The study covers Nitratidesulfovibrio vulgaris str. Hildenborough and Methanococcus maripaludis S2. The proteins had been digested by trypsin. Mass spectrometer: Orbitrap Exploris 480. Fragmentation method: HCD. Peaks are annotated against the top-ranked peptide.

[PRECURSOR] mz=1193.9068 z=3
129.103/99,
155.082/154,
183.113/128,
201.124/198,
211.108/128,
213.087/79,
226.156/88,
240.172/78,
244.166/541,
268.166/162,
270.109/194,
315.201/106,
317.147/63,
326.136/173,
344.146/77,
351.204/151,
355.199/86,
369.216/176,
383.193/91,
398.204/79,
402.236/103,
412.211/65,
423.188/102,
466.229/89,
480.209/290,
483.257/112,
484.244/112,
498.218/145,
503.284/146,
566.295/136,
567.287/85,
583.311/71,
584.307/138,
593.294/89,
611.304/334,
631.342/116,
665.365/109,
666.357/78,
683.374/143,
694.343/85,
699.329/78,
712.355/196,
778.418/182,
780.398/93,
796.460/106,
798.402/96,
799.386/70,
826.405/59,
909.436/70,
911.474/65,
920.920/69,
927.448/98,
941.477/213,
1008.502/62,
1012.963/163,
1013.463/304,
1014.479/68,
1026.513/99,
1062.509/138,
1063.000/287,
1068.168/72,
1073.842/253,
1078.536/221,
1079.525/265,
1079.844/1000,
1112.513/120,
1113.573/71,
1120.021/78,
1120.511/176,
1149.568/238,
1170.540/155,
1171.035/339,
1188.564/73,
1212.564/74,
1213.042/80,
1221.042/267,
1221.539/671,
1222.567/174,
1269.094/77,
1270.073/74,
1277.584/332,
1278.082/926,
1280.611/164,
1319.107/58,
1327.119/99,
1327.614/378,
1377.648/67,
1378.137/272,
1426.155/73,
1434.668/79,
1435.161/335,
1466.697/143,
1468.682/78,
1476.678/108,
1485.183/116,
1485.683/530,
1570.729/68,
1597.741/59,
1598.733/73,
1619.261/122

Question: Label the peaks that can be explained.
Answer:
- 244.166: y2 +PK
- 315.201: y3 +A
- 402.236: y4 +S
- 503.284: y5 +T
- 631.342: y6 +Q
- 778.418: y7 +F
- 941.477: y8 +Y
- 1078.536: y9 +H
- 1149.568: y10 +A
- 1280.611: y11 +M
- 1466.697: y12 +W
- 1597.741: y13 +M
- 1012.963: y17++
- 1062.509: y18++ +V
- 1120.021: y19++ +D
- 1170.540: y20++ +T
- 1221.042: y21++ +T
- 1277.584: y22++ +L
- 1327.119: y23++ +V
- 1377.648: y24++ +T
- 1434.668: y25++ +N
- 1485.183: y26++ +T
- 1079.525: y29+++ +PGL
- 344.146: b3 +EVD
- 498.218: b5 +PG
- 611.304: b6 +L
- 712.355: b7 +T
- 826.405: b8 +N
- 927.448: b9 +T
- 1026.513: b10 +V
- 129.103: y1-H2O
- 226.156: y2-H2O
- 1212.564: y21-NH3++
- 1269.094: y22-NH3++
- 1426.155: y25-NH3++
- 1476.678: y26-NH3++
- 211.108: b2-H2O
- 326.136: b3-H2O
- 423.188: b4-H2O
- 480.209: b5-H2O
- 593.294: b6-H2O
- 694.343: b7-H2O
- 909.436: b9-H2O
- 1008.502: b10-H2O
- 201.124: a2
- 583.311: a6
- 798.402: a8
- 268.166: internal-PGL
- 270.109: internal-DPG
- 317.147: internal-TNT
- 369.216: internal-PGLT
- 383.193: internal-DPGL
- 483.257: internal-PGLTN
- 584.307: internal-PGLTNT
- 1013.463: y17++ isotope
- 1171.035: y20++ isotope
- 1221.539: y21++ isotope
- 1278.082: y22++ isotope
- 1598.733: y13 isotope

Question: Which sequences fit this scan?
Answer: EVDPGLTNTVLTTDVGQNQMWMAHYFQTSAPK
Reliability: 99%